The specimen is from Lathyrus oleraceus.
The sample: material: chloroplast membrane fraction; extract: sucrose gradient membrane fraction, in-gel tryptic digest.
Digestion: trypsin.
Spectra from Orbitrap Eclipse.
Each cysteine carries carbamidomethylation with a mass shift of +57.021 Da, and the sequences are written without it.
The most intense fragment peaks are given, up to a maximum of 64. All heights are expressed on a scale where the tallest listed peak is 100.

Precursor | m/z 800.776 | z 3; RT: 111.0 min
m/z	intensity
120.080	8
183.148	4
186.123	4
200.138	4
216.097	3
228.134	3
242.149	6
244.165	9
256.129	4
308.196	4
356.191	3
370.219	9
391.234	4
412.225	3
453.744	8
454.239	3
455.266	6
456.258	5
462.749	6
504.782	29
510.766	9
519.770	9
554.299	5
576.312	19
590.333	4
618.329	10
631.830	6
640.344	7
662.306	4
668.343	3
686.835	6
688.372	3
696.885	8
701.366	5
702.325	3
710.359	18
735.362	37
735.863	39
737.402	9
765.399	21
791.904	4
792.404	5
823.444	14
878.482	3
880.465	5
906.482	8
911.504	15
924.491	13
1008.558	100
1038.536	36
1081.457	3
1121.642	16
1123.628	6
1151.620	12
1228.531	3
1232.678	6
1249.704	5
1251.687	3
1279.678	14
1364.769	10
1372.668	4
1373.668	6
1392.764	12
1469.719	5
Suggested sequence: NVRPGADLTNLQLPPLFYFPK 0.99
Chemical formula: C114H174N28O29
Calculated mass: 2399.3002 Da
Intensity explained: 78%
Bonds covered: 13 of 20
Source protein: Uncharacterized protein (KIW84_040508, A0A9D5AN37)
Protein positions: 112-132
Ions assigned:
Imm-F	120.080
a2	186.123
int. NL-CO	200.138
int. TN	216.097
int. NL	228.134
int. LQ	242.149
y2	244.165
int. LPP	308.196
int. NLQ	356.191
b3	370.219
y3	391.234
b8++	412.225
b9-H2O++	453.744
b9-NH3++	454.239
int. PPLF	455.266
y7++	456.258
b9++	462.749
y8++	504.782
b10-H2O++	510.766
b10++	519.770
y4	554.299
b11++	576.312
int. PPLFY	618.329
b12-NH3++	631.830
b12++	640.344
int. PLFYF	668.343
b13-NH3++	688.372
b13++	696.885
y5	701.366
b7	710.359
int. PPLFYF	765.399
b8	823.444
b9-H2O	906.482
y7	911.504
b9	924.491
y8	1008.558
b10	1038.536
y9	1121.642
a11	1123.628
b11	1151.620
y10-NH3	1232.678
y10	1249.704
a12	1251.687
b12	1279.678
a13	1364.769
b13	1392.764